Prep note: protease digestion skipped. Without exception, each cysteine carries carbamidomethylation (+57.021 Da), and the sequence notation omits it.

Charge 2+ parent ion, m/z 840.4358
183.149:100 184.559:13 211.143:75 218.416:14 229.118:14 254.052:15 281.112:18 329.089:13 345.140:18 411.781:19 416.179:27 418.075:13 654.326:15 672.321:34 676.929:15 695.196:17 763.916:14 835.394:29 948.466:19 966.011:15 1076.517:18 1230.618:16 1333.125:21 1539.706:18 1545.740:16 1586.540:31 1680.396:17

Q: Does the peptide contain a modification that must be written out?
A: The answer is no.

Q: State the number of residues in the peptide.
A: 14 residues in total.

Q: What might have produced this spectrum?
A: TDQAKQYLQPIIDF (prob. 0.99)

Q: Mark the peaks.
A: 281.112 [y2+], 345.140 [b3+], 416.179 [b4+], 654.326 [b6-H2O+], 672.321 [b6+], 835.394 [b7+], 948.466 [b8+], 1076.517 [b9+]

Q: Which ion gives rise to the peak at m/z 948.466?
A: The ion observed at m/z 948.466 is b8+. It represents the first 8 residues (TDQAKQYL), charge 1+.

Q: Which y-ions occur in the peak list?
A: y2.

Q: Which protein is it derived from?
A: glucan endo-1,3-beta-D-glucosidase (11440651, G7JQL4, Medicago truncatula), residues 169 to 182 (not unique: other genes encoding it, 1).